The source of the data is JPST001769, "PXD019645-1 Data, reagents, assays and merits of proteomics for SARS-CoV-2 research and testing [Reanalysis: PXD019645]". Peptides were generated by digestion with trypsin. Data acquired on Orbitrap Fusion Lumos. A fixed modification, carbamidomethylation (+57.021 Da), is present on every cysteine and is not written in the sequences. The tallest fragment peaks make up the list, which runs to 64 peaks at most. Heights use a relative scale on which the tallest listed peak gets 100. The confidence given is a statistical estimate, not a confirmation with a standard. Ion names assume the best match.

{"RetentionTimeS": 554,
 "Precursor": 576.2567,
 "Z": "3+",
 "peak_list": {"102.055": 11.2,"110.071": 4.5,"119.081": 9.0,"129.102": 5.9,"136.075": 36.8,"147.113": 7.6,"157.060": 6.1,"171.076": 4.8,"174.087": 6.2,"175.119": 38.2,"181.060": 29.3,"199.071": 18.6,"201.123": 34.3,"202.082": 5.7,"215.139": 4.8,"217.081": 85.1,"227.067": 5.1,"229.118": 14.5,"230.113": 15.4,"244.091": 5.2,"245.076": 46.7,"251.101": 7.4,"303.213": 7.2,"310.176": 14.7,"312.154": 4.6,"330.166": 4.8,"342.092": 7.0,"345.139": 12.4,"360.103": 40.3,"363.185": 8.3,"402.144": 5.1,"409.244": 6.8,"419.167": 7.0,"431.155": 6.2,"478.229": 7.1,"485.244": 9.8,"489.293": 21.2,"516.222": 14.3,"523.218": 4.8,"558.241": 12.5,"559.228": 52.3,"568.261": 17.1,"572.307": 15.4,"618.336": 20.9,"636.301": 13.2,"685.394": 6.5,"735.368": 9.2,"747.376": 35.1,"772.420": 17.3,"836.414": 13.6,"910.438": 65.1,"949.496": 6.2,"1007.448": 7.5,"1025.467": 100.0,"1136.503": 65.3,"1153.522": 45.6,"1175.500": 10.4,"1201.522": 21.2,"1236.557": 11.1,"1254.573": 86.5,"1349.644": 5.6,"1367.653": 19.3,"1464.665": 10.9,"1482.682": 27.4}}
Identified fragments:
- 175.119: y1 +R
- 303.213: y2 +K
- 489.293: y3 +W
- 618.336: y4 +E
- 747.376: y5 +E
- 910.438: y6 +Y
- 1025.467: y7 +D
- 1153.522: y8 +Q
- 1254.573: y9 +T
- 1367.653: y10 +L
- 1482.682: y11 +D
- 245.076: b2 +DE
- 360.103: b3 +D
- 1007.448: y7-H2O
- 1136.503: y8-NH3
- 568.261: y8-H2O²⁺
- 1236.557: y9-H2O
- 1349.644: y10-H2O
- 1464.665: y11-H2O
- 227.067: b2-H2O
- 342.092: b3-H2O
- 217.081: a2
- 201.123: internal DL-CO
- 215.139: internal LT
- 229.118: internal DL
- 230.113: internal TQ
- 244.091: internal QD
- 312.154: internal DLT-H2O
- 330.166: internal DLT
- 345.139: internal TQD
- 102.055: imm. E
- 136.075: imm. Y
Sequences that fit: {"DEDLTQDYEEWKR": "firm, 99%"}
Chemical formula: C74H107N19O29
Precursor error: +0.0 ppm
Matched intensity: 71%
Observed mass: 1725.748 Da
Order taken from the database: D1-E2